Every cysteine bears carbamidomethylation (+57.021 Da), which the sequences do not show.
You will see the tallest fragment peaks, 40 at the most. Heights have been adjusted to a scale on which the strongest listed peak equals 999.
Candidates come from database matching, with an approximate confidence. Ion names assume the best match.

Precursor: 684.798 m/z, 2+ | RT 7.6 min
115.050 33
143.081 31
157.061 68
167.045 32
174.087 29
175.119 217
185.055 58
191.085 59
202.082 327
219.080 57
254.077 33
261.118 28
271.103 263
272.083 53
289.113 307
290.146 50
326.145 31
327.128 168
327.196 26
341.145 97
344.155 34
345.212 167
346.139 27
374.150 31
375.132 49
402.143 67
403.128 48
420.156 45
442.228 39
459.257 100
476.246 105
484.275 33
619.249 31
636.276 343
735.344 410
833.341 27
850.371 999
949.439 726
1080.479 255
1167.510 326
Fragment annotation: y7 850.37, y8 949.44, y6 735.34, y5 636.28, b2 202.08, y10 1167.51, b3 289.11, b3-H2O 271.10, y9 1080.48, y1 175.12, y4 476.25, b4-H2O 402.14, internal SM-CO 191.09, b2-NH3 185.06, internal SM 219.08, y2 290.15, internal DVC 375.13, b4-NH3 403.13, b4 420.16, y5-NH3 619.25, a2 174.09, a3 261.12, y7-NH3 833.34
Plausible peptides:
* SNSMVDVCSVDR: 0.99
Calculated mass: 1367.5809 Da
Share of listed intensity explained: 83%
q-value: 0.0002
Precursor neutral mass: 1367.581 Da

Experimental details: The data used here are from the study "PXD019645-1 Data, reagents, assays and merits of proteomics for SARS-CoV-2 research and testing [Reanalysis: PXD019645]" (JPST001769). Digestion of the proteins employed trypsin. MS used: Orbitrap Fusion Lumos.